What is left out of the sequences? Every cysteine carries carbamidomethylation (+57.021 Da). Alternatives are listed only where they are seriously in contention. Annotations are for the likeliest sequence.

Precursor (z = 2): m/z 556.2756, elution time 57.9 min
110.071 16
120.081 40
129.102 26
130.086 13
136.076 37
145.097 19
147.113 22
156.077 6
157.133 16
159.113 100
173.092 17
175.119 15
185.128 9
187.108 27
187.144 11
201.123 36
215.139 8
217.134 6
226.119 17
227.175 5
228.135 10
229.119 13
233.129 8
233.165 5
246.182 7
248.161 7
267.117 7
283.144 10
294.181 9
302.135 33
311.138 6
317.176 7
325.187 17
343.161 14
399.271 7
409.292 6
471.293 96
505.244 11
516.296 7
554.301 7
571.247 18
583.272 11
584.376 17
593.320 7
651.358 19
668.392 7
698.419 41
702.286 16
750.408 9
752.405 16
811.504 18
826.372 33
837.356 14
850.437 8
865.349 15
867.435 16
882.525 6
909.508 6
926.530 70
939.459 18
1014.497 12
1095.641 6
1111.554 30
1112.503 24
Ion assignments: 120.081 [imm F] | 129.102 [y1-H2O+] | 130.086 [y1-NH3+] | 145.097 [a2+] | 147.113 [y1+] | 173.092 [b2+] | 294.181 [y2+] | 325.187 [b4-H2O+] | 583.272 [y5+] | 826.372 [y7+] | 939.459 [y8+]
Best hit: TALGWSSDFK
Estimated confidence: firm
Modifications: none | Chemical formula: C51H74N12O16 | Calculated monoisotopic mass: 1110.5346 Da | Error: +1.9 ppm | Intensity explained: 19% | Bonds covered: 5 of 9 | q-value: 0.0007

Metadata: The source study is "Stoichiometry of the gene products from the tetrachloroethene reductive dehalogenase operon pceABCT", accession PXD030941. The enzyme used for digestion was trypsin. Acquisition instrument: Orbitrap Exploris 480.